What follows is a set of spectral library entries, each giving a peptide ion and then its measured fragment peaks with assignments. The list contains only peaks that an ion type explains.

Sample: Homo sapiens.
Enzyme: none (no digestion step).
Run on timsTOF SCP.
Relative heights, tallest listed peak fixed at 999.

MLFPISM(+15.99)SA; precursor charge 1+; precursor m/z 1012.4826
322.112	73	SM(+15.99)S internal
392.206	120	b3
411.161	86	y4
445.216	47	PISM(+15.99) internal
471.299	79	LFPI internal
489.256	51	b4
524.256	48	y5
532.250	125	PISM(+15.99)S internal
557.292	184	y6-CH4SO
602.342	55	b5
603.283	116	y6-H2O
621.294	999	y6
689.371	80	b6
704.358	56	y7-CH4SO
768.357	350	y7
994.487	141	precursor-H2O
995.432	60	precursor-NH3
Estimated confidence: 99%

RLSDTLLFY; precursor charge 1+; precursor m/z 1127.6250
270.193	16	b2
329.153	36	y2
357.218	34	b3
443.250	25	DTLL internal
455.227	191	b4-NH3
472.253	999	b4
555.288	19	b5-H2O
556.275	126	b5-NH3
573.302	83	b5
658.390	79	a6
668.377	24	b6-H2O
669.355	278	b6-NH3
686.384	82	b6
771.473	57	a7
782.442	132	b7-NH3
799.466	128	b7
918.548	130	a8
929.520	110	b8-NH3
946.534	118	b8
1109.611	40	precursor-H2O
1110.597	434	precursor-NH3
Estimated confidence: 98%

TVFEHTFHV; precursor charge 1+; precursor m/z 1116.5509
255.143	106	y2
348.197	105	b3
402.210	78	y3
459.229	98	b4-H2O
503.266	145	y4
586.305	411	a5
614.308	952	b5
622.312	90	y5-H2O
640.313	628	y5
697.329	87	b6-H2O
715.342	999	b6
769.367	169	y6
844.407	305	b7-H2O
916.431	184	y7
999.466	224	b8
1098.555	374	precursor-H2O
Estimated confidence: 99%

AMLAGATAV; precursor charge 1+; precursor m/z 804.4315
290.174	239	y3
301.156	86	AGAT internal
316.171	207	b3
343.202	128	y4-H2O
387.211	280	b4
416.229	131	a5
418.235	182	y5
444.229	692	b5
487.279	451	a6
488.274	125	a6 isotope
489.260	214	y6
515.270	737	b6
584.343	212	y7-H2O
588.322	195	a7
598.301	999	b7-H2O
602.348	196	y7
616.315	690	b7
669.339	290	b8-H2O
687.353	355	b8
786.407	360	precursor-H2O
Estimated confidence: 99%

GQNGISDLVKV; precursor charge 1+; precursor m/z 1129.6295
246.183	425	y2
458.335	325	y4
573.362	152	y5
660.395	999	y6
672.293	300	b7
757.380	387	a8
785.389	563	b8
830.510	716	y8
867.432	454	b9-NH3
884.463	616	b9
944.570	185	y9
Estimated confidence: 99%